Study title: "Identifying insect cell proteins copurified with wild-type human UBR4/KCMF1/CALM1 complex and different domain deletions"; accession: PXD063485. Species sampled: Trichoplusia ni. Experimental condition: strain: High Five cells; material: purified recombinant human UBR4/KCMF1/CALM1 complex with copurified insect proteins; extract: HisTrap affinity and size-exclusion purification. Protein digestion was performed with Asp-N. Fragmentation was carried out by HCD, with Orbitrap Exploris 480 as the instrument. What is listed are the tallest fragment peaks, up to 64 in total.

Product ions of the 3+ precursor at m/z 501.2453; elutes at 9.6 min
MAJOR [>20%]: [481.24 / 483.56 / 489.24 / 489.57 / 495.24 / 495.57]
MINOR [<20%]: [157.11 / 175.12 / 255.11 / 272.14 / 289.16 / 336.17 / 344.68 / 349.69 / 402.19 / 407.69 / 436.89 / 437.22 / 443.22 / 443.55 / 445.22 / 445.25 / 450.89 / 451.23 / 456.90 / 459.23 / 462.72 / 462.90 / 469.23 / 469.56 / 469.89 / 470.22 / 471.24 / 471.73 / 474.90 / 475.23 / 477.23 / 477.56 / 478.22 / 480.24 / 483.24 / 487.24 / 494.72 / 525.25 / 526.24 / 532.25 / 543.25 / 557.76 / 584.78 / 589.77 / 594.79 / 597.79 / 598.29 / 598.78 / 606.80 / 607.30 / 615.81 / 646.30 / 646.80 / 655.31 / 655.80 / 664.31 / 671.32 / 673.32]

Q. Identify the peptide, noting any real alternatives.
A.
1. DRVGDRDRNENR - 99%

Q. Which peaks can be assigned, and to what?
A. precursor-17^3+ 495.57 | precursor-18^3+ 495.24 | b(5) 543.25 | y(11)^3+ 462.90 | y(7)-18^2+ 471.24 | y(2) 289.16 | y(1) 175.12 | y(5)^2+ 344.68 | b(11)-17^2+ 655.80 | b(10)-17^2+ 598.78 | y(7)^2+ 480.24 | y(7)-17^2+ 471.73 | b(10)-18^2+ 598.29 | y(6)^2+ 402.19 | b(2)-17 255.11 | b(7)^2+ 407.69 | b(11)^2+ 664.31 | y(1)-18 157.11 | y(10)-18^2+ iso1 607.30 | b(11)-18^2+ 655.31 | y(4) 532.25 | b(2) 272.14 | y(10)-18^2+ 606.80 | y(10)^2+ 615.81 | b(8)-17^2+ 477.23 | y(5)-17^2+ 336.17 | y(5)-17 671.32 | y(9)-17^2+ 557.76